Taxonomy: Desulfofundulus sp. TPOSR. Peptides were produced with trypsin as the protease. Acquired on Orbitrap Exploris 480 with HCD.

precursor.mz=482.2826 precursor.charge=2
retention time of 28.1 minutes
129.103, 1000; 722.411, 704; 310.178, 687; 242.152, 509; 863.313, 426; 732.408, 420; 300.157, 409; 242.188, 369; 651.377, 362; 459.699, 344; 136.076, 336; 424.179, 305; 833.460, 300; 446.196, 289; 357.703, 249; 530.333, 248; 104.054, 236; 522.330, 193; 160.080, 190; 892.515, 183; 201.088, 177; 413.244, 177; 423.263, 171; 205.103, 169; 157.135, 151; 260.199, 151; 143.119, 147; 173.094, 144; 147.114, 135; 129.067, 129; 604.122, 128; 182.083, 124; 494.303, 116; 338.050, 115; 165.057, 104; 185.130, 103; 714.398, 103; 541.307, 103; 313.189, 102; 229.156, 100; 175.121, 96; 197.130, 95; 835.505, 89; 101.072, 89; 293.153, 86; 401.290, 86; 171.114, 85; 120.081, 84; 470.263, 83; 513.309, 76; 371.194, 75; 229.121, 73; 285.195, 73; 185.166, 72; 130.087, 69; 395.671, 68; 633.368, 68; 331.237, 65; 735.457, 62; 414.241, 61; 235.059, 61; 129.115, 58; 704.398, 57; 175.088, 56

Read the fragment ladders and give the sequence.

The precursor at m/z 482.2826 with charge 2+ has a neutral mass of 962.551 Da.

Start at 19.018 (water plus a proton) and follow the y series from the C-terminus:
y1 182.083: +163.065 = Y
y2 310.178: +128.095 = K
y3 423.263: +113.085 = L/I
y4 522.330: +99.067 = V
y5 651.377: +129.047 = E
y6 722.411: +71.034 = A
y7 835.505: +113.094 = L/I
y8 892.515: +57.010 = G
MH+ minus the last y ion: 71.04 = A

Starting from a proton (1.007), the b series reads from the N-terminus:
b 129.067: +128.060 = a gap consistent with Q, or A + G
b 242.152: +113.085 = L/I
b 313.189: +71.037 = A
b 541.307: +228.118 = a gap consistent with D + L/I, or E + V
Spacing between the final b ion and MH+ minus water: 404.24 = a stretch that the mass alone does not identify

Calculated mass 962.544 Da; matched peptide AGLAEVIKY. Note that the steps do not separate L from I.

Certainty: 99%
Peak identities: 182.083 y1; 310.178 y2; 423.263 y3; 522.330 y4; 651.377 y5; 722.411 y6; 835.505 y7; 892.515 y8; 129.067 b2; 242.152 b3; 313.189 b4; 541.307 b6; 293.153 y2-NH3; 633.368 y5-H2O; 704.398 y6-H2O; 101.072 a2; 285.195 a4; 513.309 a6; 300.157 int. AEV; 371.194 int. GLAE; 413.244 int. LAEV; 136.076 imm Y